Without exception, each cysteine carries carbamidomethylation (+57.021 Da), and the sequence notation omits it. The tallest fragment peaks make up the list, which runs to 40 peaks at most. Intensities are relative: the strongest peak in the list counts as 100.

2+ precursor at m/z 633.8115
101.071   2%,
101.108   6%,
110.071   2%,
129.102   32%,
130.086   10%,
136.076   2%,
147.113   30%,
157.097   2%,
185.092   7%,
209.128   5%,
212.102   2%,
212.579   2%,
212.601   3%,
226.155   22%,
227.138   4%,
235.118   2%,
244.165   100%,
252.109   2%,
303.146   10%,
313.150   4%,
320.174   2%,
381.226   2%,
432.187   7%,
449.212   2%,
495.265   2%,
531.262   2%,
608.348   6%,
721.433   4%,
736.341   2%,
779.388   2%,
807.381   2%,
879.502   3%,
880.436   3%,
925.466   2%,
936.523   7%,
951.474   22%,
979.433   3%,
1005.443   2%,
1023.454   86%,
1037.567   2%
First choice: YREVMGATDPK, probability 99%
Modifications: none
Chemical formula: C54H87N15O18S
Explained intensity: 78%
Backbone bonds with an ion: 6 of 10
Precursor neutral mass: 1265.608 Da
Residues whose order the peaks leave open: Y1-R2, V4-G6, T8-D9
Annotation: imm. K (101.108); y1-18 (129.102); y1-17 (130.086); imm. Y (136.076); y1 (147.113); y2-18 (226.155); y2-17 (227.138); y2 (244.165); b2-17 (303.146); b2 (320.174); b3-17 (432.187); b3 (449.212); b6 (736.341); a7 (779.388); b7 (807.381); b9-18 (1005.443); b9 (1023.454)

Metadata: The sample originates from Hyphomicrobium sp. MC8b. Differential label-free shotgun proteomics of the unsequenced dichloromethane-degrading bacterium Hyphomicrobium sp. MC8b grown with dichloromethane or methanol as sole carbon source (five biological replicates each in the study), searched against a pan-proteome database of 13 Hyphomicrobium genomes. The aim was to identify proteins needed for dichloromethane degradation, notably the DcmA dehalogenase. Cell pellets lysed in LDS buffer with bead beating; short SDS-PAGE, single gel band in-gel trypsin digestion; nanoLC C18 90-min gradient on Q Exactive HF, Top20 data-dependent HCD, label-free quantification. Sample details: strain: MC8b; material: cells; medium: mineral minimal medium; time: exponential phase; genome: PRJEB40967. Protein cleavage by trypsin. Instrument = Q Exactive HF.